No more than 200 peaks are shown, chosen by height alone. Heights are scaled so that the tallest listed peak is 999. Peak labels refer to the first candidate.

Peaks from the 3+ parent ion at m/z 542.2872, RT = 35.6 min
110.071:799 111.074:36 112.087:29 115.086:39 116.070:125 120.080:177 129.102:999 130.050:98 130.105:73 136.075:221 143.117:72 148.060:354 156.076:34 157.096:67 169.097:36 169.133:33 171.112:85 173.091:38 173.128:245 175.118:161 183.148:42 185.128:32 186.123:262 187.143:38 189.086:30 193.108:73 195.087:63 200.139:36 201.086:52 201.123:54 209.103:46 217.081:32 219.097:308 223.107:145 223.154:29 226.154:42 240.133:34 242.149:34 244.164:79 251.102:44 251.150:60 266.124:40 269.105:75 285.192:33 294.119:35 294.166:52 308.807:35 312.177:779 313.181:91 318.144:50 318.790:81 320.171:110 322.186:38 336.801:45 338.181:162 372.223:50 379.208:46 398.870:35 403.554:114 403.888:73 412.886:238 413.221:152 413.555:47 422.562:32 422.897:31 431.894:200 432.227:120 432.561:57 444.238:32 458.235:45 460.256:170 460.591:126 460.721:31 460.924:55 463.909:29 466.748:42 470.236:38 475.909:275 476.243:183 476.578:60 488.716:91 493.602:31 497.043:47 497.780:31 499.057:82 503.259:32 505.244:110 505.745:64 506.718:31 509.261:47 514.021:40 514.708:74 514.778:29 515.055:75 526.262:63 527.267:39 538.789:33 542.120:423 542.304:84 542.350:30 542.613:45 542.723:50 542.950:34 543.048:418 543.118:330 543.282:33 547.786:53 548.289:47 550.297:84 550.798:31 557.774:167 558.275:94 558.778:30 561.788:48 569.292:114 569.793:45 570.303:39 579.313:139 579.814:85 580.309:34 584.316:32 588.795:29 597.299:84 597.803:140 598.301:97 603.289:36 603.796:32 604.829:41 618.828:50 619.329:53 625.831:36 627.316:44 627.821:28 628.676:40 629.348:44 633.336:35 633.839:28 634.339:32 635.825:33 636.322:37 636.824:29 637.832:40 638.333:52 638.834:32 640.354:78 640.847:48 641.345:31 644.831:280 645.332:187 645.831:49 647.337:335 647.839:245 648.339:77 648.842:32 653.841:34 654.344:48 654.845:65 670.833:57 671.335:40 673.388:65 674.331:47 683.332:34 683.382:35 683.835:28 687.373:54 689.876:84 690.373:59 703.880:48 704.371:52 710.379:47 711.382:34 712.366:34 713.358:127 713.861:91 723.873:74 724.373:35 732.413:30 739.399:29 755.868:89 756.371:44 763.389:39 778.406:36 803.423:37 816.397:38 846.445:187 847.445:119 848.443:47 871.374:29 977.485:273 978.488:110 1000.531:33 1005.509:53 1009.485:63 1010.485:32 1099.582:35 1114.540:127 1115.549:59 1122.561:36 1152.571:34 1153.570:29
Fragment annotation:
- 110.071: Imm-H
- 111.074: Imm-H isotope
- 120.080: Imm-F
- 129.102: a_2
- 130.050: y_1-H2O
- 130.105: a_2 isotope
- 148.060: y_1
- 157.096: b_2
- 201.086: y_2-H2O
- 219.097: y_2
- 242.149: internal GLA
- 266.124: internal AHG
- 285.192: b_3
- 322.186: internal AHL
- 372.223: b_4
- 379.208: internal LAHG
- 458.235: b_9 2+
- 503.259: y_10 2+
- 509.261: y_15 3+
- 514.778: b_10 2+
- 526.262: y_5
- 527.267: y_5 isotope
- 550.297: b_11 2+
- 550.798: b_11 2+ isotope
- 597.299: y_6
- 618.828: b_12 2+
- 619.329: b_12 2+ isotope
- 627.316: y_12 2+
- 627.821: y_12 2+ isotope
- 638.333: b_13-H2O 2+
- 638.834: b_13-H2O 2+ isotope
- 647.337: b_13 2+
- 647.839: b_13 2+ isotope
- 648.339: b_13 2+ 2nd isotope
- 648.842: b_13 2+ 3rd isotope
- 670.833: y_13 2+
- 671.335: y_13 2+ isotope
- 703.880: b_14 2+
- 710.379: y_7
- 711.382: y_7 isotope
- 739.399: b_15 2+
- 763.389: y_15 2+
- 778.406: b_8
- 1005.509: y_10
- 1099.582: b_11
- 1152.571: y_11
- 1153.570: y_11 isotope
Call: VGKSTFSAHLAHGLAE
Est. probability: 0.99
Modified residues: none
Theoretical neutral mass: 1623.8369 Da
Error: +1.8 ppm
Bonds covered: 14 of 15
Source protein: Cytosolic Fe-S cluster assembly factor NUBP1 (NUBP1, P53384)
Protein positions: 66-81
Protein's organism: Homo sapiens
Observed mass: 1623.840 Da
Stretches of unproven order: S7-A8

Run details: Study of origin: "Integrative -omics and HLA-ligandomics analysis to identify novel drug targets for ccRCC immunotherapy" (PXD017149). Species sampled: Homo sapiens. Experimental condition: material: tumor tissue; clinical group: clear cell renal cell carcinoma; extract: HLA class II peptides (Tü39 and L243 immunoprecipitation). Measurement was carried out with no protease digestion. Instrument used: LTQ Orbitrap. Fragmentation used: HCD.